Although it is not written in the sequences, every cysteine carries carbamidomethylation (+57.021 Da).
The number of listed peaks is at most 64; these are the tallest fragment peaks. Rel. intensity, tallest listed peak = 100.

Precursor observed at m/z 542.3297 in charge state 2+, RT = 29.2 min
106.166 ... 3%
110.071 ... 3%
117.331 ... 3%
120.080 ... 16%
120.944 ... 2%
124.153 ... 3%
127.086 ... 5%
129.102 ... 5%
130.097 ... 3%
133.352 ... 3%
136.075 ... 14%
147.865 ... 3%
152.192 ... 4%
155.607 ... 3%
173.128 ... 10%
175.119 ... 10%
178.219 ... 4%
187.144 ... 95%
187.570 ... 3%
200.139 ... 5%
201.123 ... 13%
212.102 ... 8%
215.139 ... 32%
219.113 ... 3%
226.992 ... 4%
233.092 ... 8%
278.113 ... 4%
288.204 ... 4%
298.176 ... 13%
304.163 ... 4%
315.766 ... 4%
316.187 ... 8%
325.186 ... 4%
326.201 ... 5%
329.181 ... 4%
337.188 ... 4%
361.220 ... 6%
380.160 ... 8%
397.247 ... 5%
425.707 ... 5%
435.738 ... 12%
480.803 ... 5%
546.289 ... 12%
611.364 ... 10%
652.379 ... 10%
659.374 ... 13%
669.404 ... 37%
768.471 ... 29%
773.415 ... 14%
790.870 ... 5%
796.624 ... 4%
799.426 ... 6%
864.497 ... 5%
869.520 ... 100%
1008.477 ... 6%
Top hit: TITVQPGVIR, probability 99%
Modifications: none | Elemental formula: C48H86N14O14 | Backbone bonds with an ion: 5 of 9 | From protein: D-lactate dehydrogenase (Cytochrome) (Fjoh_4811, A5FAF2) | Location: 103-112 | Residues the ladder does not order: T1-I2, Q5-V8
Peak annotations:
869.520 → y8+
187.144 → a2+
669.404 → y6+
215.139 → b2+
768.471 → y7+
201.123 → internal TV
298.176 → b3-H2O+
652.379 → y6-NH3+
175.119 → y1+
173.128 → internal TV-CO
316.187 → b3+
397.247 → b4-H2O+
288.204 → y2+
329.181 → internal TVQ
325.186 → internal VQP

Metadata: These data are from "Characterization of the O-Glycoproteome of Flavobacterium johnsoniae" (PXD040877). The sample analysed here came from Flavobacterium johnsoniae UW101. The sample: strain: UW101; extract: SDS-PAGE gel bands, trypsin digest. Enzyme: trypsin. Tandem mass spectra were obtained on Orbitrap Fusion Lumos.